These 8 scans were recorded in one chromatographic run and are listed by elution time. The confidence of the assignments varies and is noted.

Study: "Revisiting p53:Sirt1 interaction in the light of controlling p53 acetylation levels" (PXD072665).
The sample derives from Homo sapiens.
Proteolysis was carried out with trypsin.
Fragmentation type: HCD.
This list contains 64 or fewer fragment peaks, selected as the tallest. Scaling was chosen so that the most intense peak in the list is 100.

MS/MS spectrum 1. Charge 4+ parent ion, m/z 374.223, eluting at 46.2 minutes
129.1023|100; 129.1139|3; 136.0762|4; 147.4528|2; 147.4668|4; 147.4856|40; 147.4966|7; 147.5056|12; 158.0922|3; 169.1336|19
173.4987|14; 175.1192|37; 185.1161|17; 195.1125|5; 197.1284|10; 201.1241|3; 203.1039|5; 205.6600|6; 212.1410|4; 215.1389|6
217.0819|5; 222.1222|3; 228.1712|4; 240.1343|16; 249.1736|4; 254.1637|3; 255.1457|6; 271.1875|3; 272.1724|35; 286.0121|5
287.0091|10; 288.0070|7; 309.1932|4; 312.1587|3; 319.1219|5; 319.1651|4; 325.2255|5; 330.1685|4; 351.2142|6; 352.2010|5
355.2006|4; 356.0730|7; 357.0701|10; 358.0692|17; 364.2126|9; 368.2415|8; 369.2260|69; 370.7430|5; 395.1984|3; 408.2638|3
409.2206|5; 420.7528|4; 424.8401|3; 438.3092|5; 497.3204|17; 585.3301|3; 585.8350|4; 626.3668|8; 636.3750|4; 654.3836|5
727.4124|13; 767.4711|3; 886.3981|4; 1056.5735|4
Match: PVKLSEITEKPPR - near certain
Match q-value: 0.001
From protein: NAD-dependent protein deacetylase sirtuin-1 (SIRT1, Q96EB6)
Position in protein: 504-516
Cleavage: one end was not made by the enzyme
Residues whose order the peaks leave open: P1-V2, S5-E6
Peaks accounted for:
369.23 → y(3)
175.12 → y(1)
272.17 → y(2)
169.13 → a(2)
497.32 → y(4)
185.12 → y(3)^2
727.41 → y(6)
197.13 → b(2)
364.21 → y(6)^2
626.37 → y(5)
351.21 → y(3)-H2O
255.15 → y(2)-NH3
215.14 → IT internal
438.31 → b(4)
654.38 → b(6)
195.11 → PP internal
352.20 → y(3)-NH3
217.08 → SE internal
325.23 → b(3)
228.17 → VK internal
355.20 → y(6)-H2O^2
585.84 → y(10)^2+i
636.38 → b(6)-H2O
330.17 → LSE internal
1056.57 → y(9)
420.75 → y(7)^2
585.33 → y(10)^2
767.47 → b(7)
254.16 → y(2)-H2O
158.09 → y(1)-NH3
129.11 → imm R
312.16 → LSE-H2O internal
201.12 → LS internal

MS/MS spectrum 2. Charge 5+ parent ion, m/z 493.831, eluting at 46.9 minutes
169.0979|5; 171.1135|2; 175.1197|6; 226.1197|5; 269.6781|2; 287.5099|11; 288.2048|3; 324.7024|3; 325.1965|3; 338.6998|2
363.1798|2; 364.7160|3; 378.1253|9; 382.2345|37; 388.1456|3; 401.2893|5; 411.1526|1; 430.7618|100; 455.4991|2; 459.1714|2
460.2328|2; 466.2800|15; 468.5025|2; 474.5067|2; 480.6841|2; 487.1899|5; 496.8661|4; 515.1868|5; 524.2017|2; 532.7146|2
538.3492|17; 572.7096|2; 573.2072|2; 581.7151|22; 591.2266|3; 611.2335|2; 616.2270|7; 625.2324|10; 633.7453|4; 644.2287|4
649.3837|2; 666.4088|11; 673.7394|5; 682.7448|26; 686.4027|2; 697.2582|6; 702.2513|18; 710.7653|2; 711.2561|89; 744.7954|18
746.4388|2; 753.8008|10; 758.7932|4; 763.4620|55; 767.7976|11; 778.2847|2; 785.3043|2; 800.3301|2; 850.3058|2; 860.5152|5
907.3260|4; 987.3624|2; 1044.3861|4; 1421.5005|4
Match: C(pyrocam)PHHERC(cam)SDSDGLAPPQHLIR - likely
Peaks accounted for:
430.76 → y(7)^2
711.26 → b(12)^2
763.46 → y(6)
382.23 → y(6)^2
682.74 → b(11)^2
581.72 → b(9)^2
702.25 → b(12)-H2O^2
538.35 → y(4)
466.28 → y(8)^2
287.51 → y(7)^3
666.41 → y(5)
767.80 → b(13)^2
625.23 → b(10)^2
378.13 → b(3)
616.23 → b(10)-H2O^2
175.12 → y(1)
860.52 → y(7)
401.29 → y(3)
515.19 → b(4)
673.74 → b(11)-H2O^2
169.10 → AP internal
487.19 → a(4)
226.12 → PQ internal
758.79 → b(13)-H2O^2
1421.50 → b(12)
644.23 → b(5)
325.20 → y(5)-NH3^2
288.20 → y(2)
388.15 → b(9)^3
524.20 → b(8)^2
686.40 → PPQHLI internal
269.68 → y(4)^2
480.68 → b(7)^2
649.38 → y(5)-NH3
746.44 → y(6)-NH3
474.51 → b(12)^3
171.11 → GL internal
460.23 → PPQH internal
573.21 → b(9)-NH3^2
455.50 → b(11)^3
800.33 → b(6)
572.71 → b(9)-H2O^2
363.18 → PQH internal

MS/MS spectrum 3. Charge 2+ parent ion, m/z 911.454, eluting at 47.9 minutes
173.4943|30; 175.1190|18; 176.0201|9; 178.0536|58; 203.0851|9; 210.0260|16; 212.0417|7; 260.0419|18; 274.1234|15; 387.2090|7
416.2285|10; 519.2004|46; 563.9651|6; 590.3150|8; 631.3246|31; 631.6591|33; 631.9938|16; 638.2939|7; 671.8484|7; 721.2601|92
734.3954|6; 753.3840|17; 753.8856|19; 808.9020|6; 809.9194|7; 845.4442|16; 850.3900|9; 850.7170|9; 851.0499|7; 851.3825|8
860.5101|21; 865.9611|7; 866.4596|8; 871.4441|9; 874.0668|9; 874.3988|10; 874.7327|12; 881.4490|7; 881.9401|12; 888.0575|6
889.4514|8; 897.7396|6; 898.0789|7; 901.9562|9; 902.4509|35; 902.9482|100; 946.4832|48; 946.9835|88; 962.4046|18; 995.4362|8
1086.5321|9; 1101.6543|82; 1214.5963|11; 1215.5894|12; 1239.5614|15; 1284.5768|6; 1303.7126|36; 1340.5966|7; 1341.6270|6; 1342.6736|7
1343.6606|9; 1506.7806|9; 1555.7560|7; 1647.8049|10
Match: RC(cam)SDSDGLAPPQHLIR - likely
Peaks accounted for:
902.95 → p-NH3^2
721.26 → b(6)
1101.65 → y(10)
519.20 → b(4)
1303.71 → y(12)
902.45 → p-H2O^2
860.51 → y(7)
753.89 → y(14)^2+i
175.12 → y(1)
962.40 → b(9)
753.38 → y(14)^2
1647.80 → b(15)
1284.58 → b(12)

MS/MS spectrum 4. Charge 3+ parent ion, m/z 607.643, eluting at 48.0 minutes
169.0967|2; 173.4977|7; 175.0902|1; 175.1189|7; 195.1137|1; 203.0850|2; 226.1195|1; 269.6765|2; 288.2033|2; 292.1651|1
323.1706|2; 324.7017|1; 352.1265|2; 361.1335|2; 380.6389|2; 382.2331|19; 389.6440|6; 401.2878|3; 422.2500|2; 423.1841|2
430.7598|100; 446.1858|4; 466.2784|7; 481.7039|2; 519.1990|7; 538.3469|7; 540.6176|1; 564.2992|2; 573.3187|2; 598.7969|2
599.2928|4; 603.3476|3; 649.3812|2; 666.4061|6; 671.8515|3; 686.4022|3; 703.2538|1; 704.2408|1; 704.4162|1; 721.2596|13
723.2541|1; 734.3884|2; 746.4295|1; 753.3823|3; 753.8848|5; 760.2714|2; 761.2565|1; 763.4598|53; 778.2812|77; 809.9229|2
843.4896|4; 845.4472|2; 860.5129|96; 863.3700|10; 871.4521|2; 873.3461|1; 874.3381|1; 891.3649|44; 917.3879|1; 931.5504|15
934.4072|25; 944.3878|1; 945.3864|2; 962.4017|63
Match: MAIYKQSQHMTEVVR - very likely
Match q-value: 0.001
From protein: Cellular tumor antigen p53 (TP53, P04637)
Position in protein: 160-174
Cleavage: one end was not made by the enzyme
Residues whose order the peaks leave open: K5-Q8, T11-V14
Peaks accounted for:
175.12 → y(1)
753.88 → y(12)^2+i
599.29 → y(10)-NH3^2
753.38 → y(12)^2
603.35 → y(5)
671.85 → y(11)^2
809.92 → y(13)^2
734.39 → y(6)
203.09 → b(2)
845.45 → y(14)^2
871.45 → y(7)
598.80 → y(10)-H2O^2
175.09 → a(2)

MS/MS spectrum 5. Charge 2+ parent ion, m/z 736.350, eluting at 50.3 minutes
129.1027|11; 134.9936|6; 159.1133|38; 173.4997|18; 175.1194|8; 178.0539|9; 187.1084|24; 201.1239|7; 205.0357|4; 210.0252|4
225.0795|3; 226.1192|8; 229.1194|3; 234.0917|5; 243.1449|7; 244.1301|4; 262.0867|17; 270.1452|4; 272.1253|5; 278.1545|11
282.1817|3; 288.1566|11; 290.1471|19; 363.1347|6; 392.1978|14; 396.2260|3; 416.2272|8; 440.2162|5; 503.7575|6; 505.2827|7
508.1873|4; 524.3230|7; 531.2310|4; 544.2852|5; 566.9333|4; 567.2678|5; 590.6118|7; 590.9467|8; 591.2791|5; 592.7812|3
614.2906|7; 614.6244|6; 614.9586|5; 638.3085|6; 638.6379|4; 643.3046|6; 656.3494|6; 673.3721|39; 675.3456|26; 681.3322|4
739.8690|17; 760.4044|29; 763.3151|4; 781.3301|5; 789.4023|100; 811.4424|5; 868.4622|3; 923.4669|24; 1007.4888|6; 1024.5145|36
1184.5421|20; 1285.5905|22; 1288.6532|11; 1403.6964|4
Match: SVTC(cam)TYSPALNKM - near certain
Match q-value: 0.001
From protein: Cellular tumor antigen p53 (TP53, P04637)
Position in protein: 121-133
Cleavage: one end was not made by the enzyme
Residues whose order the peaks leave open: S1-V2, P8-A9, K12-M13
Peaks accounted for:
673.37 → y(6)
159.11 → a(2)
1024.51 → y(9)
760.40 → y(7)
187.11 → b(2)
923.47 → y(8)
1285.59 → y(11)
1184.54 → y(10)
262.09 → TC(cam) internal
392.20 → y(3)
288.16 → b(3)
278.15 → y(2)
505.28 → y(4)
524.32 → PALNK internal
201.12 → VT internal
243.14 → NK internal
643.30 → y(11)^2
503.76 → y(9)-H2O^2
1007.49 → y(9)-NH3
656.35 → y(6)-NH3
363.13 → TC(cam)T internal
234.09 → TC(cam)-CO internal
270.15 → b(3)-H2O
592.78 → y(10)^2
282.18 → PAL internal
396.23 → PALN internal

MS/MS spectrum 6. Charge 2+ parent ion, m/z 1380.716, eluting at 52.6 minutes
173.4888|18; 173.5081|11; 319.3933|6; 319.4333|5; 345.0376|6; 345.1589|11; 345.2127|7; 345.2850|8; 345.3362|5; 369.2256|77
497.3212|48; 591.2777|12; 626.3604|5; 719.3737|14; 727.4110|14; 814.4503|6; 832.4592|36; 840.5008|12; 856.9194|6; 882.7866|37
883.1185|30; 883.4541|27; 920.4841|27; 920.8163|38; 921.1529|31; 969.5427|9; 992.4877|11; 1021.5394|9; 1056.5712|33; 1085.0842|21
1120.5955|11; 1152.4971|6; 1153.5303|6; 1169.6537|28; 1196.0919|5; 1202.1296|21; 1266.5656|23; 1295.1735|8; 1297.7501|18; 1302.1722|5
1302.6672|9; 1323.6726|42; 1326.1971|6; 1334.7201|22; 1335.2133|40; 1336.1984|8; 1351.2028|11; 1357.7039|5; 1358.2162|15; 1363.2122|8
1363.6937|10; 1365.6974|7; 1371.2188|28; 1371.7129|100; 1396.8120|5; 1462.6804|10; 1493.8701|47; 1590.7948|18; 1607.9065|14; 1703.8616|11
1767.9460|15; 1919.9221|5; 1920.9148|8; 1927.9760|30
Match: LGGEYAKLC(cam)C(cam)NPVKLSEITEKPPR with an M+1 precursor - near certain
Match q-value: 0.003
From protein: NAD-dependent protein deacetylase sirtuin-1 (SIRT1, Q96EB6)
Position in protein: 493-516
Residues whose order the peaks leave open: G3-E4, P22-R24
Peaks accounted for:
1371.71 → p-NH3^2
369.23 → y(3)
497.32 → y(4)
1493.87 → y(13)
1323.67 → y(23)^2
832.46 → b(8)
1056.57 → y(9)
1927.98 → y(16)
1169.65 → y(10)
1371.22 → p-H2O^2
1266.57 → b(11)
1202.13 → y(20)^2
1085.08 → y(18)^2
1590.79 → b(14)
1297.75 → y(11)
1767.95 → y(15)
719.37 → b(7)
1607.91 → y(14)
727.41 → y(6)
591.28 → b(6)
840.50 → y(7)
1120.60 → y(19)^2
1703.86 → b(15)
992.49 → b(9)
1462.68 → b(13)
969.54 → y(8)
1295.17 → y(22)^2
1920.91 → b(17)+i
814.45 → b(8)-H2O
1919.92 → b(17)
1396.81 → y(12)
626.36 → y(5)
1196.09 → b(21)^2

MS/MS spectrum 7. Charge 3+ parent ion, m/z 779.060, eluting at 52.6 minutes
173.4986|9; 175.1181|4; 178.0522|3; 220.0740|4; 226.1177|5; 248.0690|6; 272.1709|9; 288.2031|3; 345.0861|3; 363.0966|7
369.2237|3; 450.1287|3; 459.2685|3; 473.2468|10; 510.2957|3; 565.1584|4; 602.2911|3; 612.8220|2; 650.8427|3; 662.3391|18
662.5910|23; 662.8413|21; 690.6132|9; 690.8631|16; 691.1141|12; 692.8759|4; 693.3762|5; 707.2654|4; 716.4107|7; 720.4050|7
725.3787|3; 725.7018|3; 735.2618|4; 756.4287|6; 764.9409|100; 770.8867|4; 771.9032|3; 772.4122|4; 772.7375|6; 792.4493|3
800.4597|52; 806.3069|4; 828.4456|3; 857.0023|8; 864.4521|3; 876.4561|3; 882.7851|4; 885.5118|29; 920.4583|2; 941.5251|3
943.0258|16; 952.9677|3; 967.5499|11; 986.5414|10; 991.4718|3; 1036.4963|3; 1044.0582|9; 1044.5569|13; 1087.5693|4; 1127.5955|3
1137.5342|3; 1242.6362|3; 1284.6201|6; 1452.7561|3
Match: C(cam)SDSDGLAPPQHLIRVEGNLR with an M+1 precursor - near certain
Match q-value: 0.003
From protein: Cellular tumor antigen p53 (TP53, P04637)
Position in protein: 182-202
Residues whose order the peaks leave open: P10-E17, G18-N19
Peaks accounted for:
764.94 → y(13)^2
800.46 → y(14)^2
885.51 → y(16)^2
943.03 → y(17)^2
1044.56 → y(19)^2+i
986.54 → y(18)^2
1044.06 → y(19)^2
857.00 → y(15)^2
363.10 → b(3)
716.41 → y(12)^2
756.43 → y(13)-NH3^2
248.07 → b(2)
226.12 → PQ internal
220.07 → a(2)
707.27 → a(7)
565.16 → b(5)
175.12 → y(1)
735.26 → b(7)
806.31 → b(8)
1087.57 → y(20)^2
288.20 → y(2)
345.09 → b(3)-H2O
459.27 → y(4)
725.38 → y(20)^3
450.13 → b(4)

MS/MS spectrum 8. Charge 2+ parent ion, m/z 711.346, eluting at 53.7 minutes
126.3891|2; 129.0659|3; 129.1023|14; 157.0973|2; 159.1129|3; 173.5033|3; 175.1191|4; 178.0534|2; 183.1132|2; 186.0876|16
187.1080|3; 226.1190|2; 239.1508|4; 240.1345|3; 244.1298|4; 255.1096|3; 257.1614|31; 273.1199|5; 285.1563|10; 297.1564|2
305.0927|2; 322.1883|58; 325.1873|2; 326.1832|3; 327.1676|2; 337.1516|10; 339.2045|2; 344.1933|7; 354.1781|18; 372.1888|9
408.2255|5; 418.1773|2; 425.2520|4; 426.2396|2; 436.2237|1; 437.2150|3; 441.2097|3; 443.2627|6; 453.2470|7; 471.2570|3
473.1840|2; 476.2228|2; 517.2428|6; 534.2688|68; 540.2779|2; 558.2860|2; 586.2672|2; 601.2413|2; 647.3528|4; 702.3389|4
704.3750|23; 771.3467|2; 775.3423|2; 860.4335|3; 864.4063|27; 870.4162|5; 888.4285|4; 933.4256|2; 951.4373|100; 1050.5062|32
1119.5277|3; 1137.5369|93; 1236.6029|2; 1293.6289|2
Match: GAGVSVSC(cam)GIPDFR - near certain
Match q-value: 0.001
From protein: NAD-dependent protein deacetylase sirtuin-1 (SIRT1, Q96EB6)
Position in protein: 261-274
Cleavage: one end was not made by the enzyme
Residues whose order the peaks leave open: G1-A2
Peaks accounted for:
951.44 → y(8)
1137.54 → y(10)
534.27 → y(4)
322.19 → y(2)
1050.51 → y(9)
257.16 → a(4)
864.41 → y(7)
704.38 → y(6)
354.18 → b(5)-H2O
186.09 → b(3)
129.10 → GV-CO internal
285.16 → b(4)
372.19 → b(5)
344.19 → a(5)
453.25 → b(6)-H2O
517.24 → y(4)-NH3
443.26 → a(6)
870.42 → b(10)-H2O
647.35 → y(5)
175.12 → y(1)
244.13 → GVS internal
888.43 → b(10)
702.34 → p-H2O^2
187.11 → VS internal
471.26 → b(6)
159.11 → VS-CO internal
860.43 → a(10)
1119.53 → y(10)-H2O
437.22 → y(3)
129.07 → b(2)
226.12 → GVS-H2O internal
1293.63 → y(12)
933.43 → y(8)-H2O
540.28 → b(7)-H2O
476.22 → y(8)^2
558.29 → b(7)
775.34 → b(9)
1236.60 → y(11)
418.18 → SC(cam)GI internal
305.09 → SC(cam)G internal
157.10 → GV internal